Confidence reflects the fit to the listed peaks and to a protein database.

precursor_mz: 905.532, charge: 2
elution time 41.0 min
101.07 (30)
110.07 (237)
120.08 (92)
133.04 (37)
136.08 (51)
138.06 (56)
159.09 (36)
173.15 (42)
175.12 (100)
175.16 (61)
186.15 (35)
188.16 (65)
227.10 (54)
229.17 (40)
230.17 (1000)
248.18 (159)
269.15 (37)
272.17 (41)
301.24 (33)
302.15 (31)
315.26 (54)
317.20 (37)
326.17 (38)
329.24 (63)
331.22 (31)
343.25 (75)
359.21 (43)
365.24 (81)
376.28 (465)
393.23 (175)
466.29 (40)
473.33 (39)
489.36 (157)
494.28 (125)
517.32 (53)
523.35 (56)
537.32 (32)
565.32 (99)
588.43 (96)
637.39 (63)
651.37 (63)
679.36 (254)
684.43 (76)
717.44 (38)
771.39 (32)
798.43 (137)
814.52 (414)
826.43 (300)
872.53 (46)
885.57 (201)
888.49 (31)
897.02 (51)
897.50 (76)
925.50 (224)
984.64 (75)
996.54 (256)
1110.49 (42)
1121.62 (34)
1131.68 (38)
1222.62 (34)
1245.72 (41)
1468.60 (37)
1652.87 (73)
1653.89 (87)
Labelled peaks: 376.28 is y1 +K[+229.1629], 489.36 is y2 +L, 588.43 is y3 +V, 814.52 is y5 +PE, 885.57 is y6 +A, 984.64 is y7 +V, 393.23 is b1 +[+229.1629]-Y, 494.28 is b2 +T, 565.32 is b3 +A, 679.36 is b4 +N, 826.43 is b5 +F, 925.50 is b6 +V, 996.54 is b7 +A, 365.24 is a1, 466.29 is a2, 537.32 is a3, 651.37 is a4, 798.43 is a5, 897.02 is precursor-NH3 2+, 227.10 is int. PE, 326.17 is int. PEV, 120.08 is imm F, 136.08 is imm Y, 230.17 is tag ion
Proposed sequence: [+229.1629]-YTANFVAPEVLK[+229.1629] (confidence 99%)
Molecular formula: C80[13C]8H138N16[15N]2O22 | Cleavages seen: 10 of 11 | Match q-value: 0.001 | Specificity: one end was not made by the enzyme | Residues the ladder does not order: P8-E9

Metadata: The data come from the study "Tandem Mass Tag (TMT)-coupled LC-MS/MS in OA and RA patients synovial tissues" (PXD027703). Sample source (organism): Homo sapiens. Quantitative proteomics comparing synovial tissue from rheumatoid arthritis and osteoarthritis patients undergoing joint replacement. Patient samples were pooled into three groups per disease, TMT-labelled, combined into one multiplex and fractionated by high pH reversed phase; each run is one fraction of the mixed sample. The sample: run type: fraction series; material: synovial tissue; mixed groups: rheumatoid arthritis pools and osteoarthritis pools; extract: high pH reversed-phase peptide fraction. The enzyme used for digestion was trypsin. These are HCD spectra acquired on Q Exactive.